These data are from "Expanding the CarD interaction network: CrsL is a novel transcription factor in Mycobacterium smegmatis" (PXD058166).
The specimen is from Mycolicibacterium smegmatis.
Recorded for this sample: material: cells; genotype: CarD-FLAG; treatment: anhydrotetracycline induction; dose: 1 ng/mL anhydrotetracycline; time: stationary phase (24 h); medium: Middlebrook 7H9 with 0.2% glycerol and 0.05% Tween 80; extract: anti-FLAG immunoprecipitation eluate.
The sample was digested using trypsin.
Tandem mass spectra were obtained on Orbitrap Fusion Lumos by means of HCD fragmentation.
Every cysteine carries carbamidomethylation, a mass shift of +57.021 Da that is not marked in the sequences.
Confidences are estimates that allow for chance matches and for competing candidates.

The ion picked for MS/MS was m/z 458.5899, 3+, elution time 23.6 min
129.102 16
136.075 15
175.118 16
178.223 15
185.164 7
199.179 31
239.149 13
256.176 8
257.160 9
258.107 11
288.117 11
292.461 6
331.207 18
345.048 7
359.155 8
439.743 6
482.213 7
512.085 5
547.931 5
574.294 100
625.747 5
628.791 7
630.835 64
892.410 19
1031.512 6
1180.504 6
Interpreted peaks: 574.294 -> y10(2+) | 630.835 -> y11(2+) | 199.179 -> a2 | 892.410 -> y8 | 331.207 -> y3 | 175.118 -> y1 | 136.075 -> Y immonium | 257.160 -> y2-17 | 256.176 -> y2-18
Top hit: IIVRPYGEDGVR [0.90]
Formula: C61H100N18O18
Error: +1.1 ppm
Matched intensity: 67%
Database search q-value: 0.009
Observed mass: 1372.748 Da
Order not shown by the fragments: V3-R4, P5-D9, G10-V11